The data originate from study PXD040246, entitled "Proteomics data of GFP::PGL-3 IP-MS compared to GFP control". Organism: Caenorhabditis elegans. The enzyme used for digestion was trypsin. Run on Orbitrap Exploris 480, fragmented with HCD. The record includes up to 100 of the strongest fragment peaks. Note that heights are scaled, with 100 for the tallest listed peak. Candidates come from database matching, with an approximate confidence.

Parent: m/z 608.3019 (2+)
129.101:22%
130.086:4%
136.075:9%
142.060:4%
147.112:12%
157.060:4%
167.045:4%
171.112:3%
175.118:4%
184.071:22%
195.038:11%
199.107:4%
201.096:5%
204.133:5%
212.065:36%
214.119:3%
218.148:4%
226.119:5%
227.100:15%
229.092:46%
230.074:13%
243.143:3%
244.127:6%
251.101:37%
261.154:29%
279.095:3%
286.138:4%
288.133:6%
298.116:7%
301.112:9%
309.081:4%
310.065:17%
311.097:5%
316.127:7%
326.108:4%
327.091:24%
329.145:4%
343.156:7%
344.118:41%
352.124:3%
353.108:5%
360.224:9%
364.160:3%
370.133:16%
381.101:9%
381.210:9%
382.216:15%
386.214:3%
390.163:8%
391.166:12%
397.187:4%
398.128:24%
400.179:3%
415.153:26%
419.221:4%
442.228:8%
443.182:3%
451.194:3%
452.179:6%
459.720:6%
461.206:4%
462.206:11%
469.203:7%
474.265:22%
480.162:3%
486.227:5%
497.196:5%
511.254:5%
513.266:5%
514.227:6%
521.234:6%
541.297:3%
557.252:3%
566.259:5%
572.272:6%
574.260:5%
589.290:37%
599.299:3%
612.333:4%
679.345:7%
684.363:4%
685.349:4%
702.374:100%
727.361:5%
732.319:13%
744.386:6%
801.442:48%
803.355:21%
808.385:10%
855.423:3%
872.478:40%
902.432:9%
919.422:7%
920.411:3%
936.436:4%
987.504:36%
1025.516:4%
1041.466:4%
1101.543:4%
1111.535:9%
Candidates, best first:
#1 NNDAVIDNVNK [99%]
Modifications: none; Bonds covered: 10 of 10; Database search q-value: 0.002; Protein's organism: Caenorhabditis elegans; Precursor neutral mass: 1214.589 Da; Peptide ends: one end was not made by the enzyme; Order taken from the database: none
Annotation: 147.112 = y1, 261.154 = y2, 360.224 = y3, 474.265 = y4, 589.290 = y5, 702.374 = y6, 801.442 = y7, 872.478 = y8, 987.504 = y9, 1101.543 = y10, 229.092 = b2, 344.118 = b3, 415.153 = b4, 514.227 = b5, 129.101 = y1-H2O, 130.086 = y1-NH3, 243.143 = y2-H2O, 244.127 = y2-NH3, 684.363 = y6-H2O, 685.349 = y6-NH3, 212.065 = b2-NH3, 326.108 = b3-H2O, 327.091 = b3-NH3, 398.128 = b4-NH3, 497.196 = b5-NH3, 201.096 = a2, 316.127 = a3, 486.227 = a5, 599.299 = prec-H2O²⁺, 171.112 = AV internal, 214.119 = NV internal, 230.074 = ND internal, 286.138 = DAV internal, 301.112 = NDA internal, 329.145 = DNV internal, 400.179 = NDAV internal, 442.228 = VIDN internal, 443.182 = DNVN internal